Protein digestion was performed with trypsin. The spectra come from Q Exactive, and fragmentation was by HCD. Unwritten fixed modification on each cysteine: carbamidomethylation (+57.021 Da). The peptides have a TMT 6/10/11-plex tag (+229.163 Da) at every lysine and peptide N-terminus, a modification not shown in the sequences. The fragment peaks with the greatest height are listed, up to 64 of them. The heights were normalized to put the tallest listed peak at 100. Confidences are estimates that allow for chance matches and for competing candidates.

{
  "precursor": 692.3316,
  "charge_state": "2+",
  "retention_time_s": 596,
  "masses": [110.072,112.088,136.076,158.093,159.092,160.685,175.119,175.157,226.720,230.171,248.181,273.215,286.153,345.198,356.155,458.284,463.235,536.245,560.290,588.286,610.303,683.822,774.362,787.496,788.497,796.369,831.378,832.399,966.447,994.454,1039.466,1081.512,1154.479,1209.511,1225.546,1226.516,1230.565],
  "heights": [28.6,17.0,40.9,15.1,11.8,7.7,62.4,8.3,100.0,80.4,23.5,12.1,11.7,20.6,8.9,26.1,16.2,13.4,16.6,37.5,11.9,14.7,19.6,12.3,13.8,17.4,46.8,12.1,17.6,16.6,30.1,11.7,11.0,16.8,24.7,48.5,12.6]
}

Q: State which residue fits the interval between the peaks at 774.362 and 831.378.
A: Gap: 57.016 | Match: glycine (G) | Residue mass: 57.021

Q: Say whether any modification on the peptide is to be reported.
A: No reportable modification.

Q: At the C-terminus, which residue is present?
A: Residue: arginine (R).

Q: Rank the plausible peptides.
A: DNEWGYSQR
Confidence: very likely, 90%
Other possibilities: none found

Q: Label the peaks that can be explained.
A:
112.088 imm R-NH3
136.076 imm Y
158.093 y1-NH3
159.092 imm W
175.119 y1
230.171 whole tag
286.153 y2-NH3
345.198 b1
536.245 y4-NH3
560.290 a3
588.286 b3
610.303 y5
683.822 precursor-NH3++
774.362 b4
796.369 y6
831.378 b5
966.447 a6
994.454 b6
1039.466 y8
1209.511 b8